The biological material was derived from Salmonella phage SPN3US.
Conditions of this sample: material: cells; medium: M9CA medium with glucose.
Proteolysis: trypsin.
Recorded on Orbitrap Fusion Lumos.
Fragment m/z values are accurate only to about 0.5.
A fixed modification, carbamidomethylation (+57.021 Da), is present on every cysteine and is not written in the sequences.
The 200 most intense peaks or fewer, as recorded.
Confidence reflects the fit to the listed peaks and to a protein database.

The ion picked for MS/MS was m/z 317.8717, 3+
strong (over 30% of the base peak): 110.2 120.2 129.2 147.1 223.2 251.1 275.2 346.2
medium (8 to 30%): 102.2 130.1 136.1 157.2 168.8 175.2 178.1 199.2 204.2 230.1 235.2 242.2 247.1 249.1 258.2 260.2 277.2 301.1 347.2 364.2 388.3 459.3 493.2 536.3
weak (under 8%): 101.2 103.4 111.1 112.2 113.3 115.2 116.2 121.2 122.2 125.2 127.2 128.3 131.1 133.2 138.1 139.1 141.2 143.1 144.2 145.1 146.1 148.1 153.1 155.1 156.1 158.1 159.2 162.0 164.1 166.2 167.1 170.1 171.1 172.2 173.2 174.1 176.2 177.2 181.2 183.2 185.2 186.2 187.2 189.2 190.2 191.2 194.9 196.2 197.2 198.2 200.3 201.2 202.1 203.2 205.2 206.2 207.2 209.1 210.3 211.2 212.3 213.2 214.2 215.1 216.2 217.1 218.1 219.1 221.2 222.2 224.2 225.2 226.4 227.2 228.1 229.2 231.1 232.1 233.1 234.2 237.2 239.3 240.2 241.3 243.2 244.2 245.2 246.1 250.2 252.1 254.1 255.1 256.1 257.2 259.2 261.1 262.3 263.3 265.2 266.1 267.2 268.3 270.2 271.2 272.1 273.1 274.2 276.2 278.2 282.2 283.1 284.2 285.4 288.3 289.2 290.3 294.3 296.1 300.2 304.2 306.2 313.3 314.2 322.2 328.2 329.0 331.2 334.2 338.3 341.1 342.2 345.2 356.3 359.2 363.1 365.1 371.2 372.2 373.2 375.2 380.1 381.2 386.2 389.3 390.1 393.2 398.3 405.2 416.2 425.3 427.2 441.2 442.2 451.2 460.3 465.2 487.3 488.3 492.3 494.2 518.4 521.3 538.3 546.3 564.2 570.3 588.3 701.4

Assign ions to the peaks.
y1-H2O at 129.2, b2 at 251.1, b3-H2O at 346.2, H immonium at 110.2, a2 at 223.2, y1 at 147.1, y2 at 275.2, b3 at 364.2, b4 at 493.2, y4 2+ at 230.1, y3 at 388.3, y2-NH3 at 258.2, b4 2+ at 247.1, y4 at 459.3, y5 at 588.3, b3 13C at 365.1, y3 13C at 389.3, b4 13C at 494.2, y4 13C at 460.3

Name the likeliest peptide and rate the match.
HLLEALKK (prob. 99%)

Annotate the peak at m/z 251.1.
m/z 251.1, ion b2, the first 2 residues (HL), charge 1+.

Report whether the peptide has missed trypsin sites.
1, located after K7.

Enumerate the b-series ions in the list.
b2, b3 and b4.